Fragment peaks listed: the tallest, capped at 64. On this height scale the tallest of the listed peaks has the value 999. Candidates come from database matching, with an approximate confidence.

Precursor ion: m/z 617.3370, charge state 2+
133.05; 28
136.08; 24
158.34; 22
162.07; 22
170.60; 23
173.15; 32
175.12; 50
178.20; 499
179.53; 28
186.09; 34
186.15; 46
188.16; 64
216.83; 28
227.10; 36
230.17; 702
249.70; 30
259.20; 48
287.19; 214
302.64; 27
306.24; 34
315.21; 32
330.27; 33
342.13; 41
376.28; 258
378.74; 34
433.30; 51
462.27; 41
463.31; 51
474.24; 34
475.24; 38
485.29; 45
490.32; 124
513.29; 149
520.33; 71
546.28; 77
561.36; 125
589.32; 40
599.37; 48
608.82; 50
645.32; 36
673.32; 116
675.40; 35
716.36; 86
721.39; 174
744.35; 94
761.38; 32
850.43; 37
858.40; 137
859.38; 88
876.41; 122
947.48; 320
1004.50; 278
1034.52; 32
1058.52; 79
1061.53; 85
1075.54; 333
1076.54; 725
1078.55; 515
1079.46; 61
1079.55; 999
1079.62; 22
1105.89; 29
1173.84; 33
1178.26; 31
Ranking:
- [TMT6plex]-GPEC[Carbamidomethyl]ANK[TMT6plex] (99%)
Elemental formula: C46[13C]8H90N12[15N]2O16S
Calculated monoisotopic mass: 1232.6589 Da
Precursor error: +0.4 ppm
Backbone bonds with an ion: 6 of 6
Precursor neutral mass: 1232.659 Da
Annotation:
133.05; 28 [n/a]
136.08; 24 [n/a]
158.34; 22 [n/a]
162.07; 22 [n/a]
170.60; 23 [n/a]
173.15; 32 [n/a]
175.12; 50 [n/a]
178.20; 499 [n/a]
179.53; 28 [n/a]
186.09; 34 [n/a]
186.15; 46 [n/a]
188.16; 64 [n/a]
216.83; 28 [n/a]
227.10; 36 [n/a]
230.17; 702 [tag ion]
249.70; 30 [n/a]
259.20; 48 [a1]
287.19; 214 [b1]
302.64; 27 [n/a]
306.24; 34 [n/a]
315.21; 32 [n/a]
330.27; 33 [n/a]
342.13; 41 [n/a]
376.28; 258 [y1]
378.74; 34 [n/a]
433.30; 51 [n/a]
462.27; 41 [n/a]
463.31; 51 [n/a]
474.24; 34 [y6²⁺]
475.24; 38 [n/a]
485.29; 45 [a3]
490.32; 124 [y2]
513.29; 149 [b3]
520.33; 71 [n/a]
546.28; 77 [n/a]
561.36; 125 [y3]
589.32; 40 [n/a]
599.37; 48 [n/a]
608.82; 50 [parent-NH3²⁺]
645.32; 36 [a4]
673.32; 116 [b4]
675.40; 35 [n/a]
716.36; 86 [a5]
721.39; 174 [y4]
744.35; 94 [b5]
761.38; 32 [n/a]
850.43; 37 [y5]
858.40; 137 [b6]
859.38; 88 [n/a]
876.41; 122 [n/a]
947.48; 320 [y6]
1004.50; 278 [n/a]
1034.52; 32 [n/a]
1058.52; 79 [n/a]
1061.53; 85 [n/a]
1075.54; 333 [n/a]
1076.54; 725 [n/a]
1078.55; 515 [n/a]
1079.46; 61 [n/a]
1079.55; 999 [n/a]
1079.62; 22 [n/a]
1105.89; 29 [n/a]
1173.84; 33 [n/a]
1178.26; 31 [n/a]

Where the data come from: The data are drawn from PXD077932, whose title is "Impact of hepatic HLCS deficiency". organism=Mus musculus. Recorded for this sample: run type: fraction series; material: liver; genotype: Hlcs floxed; time: 24 h fasted; tmt mix: eGFP-injected control and iCre-injected Hlcs liver knockout; fraction: 17. Proteins were cut into peptides with trypsin. The measurements used Orbitrap Fusion Lumos as the mass spectrometer and HCD for fragmentation.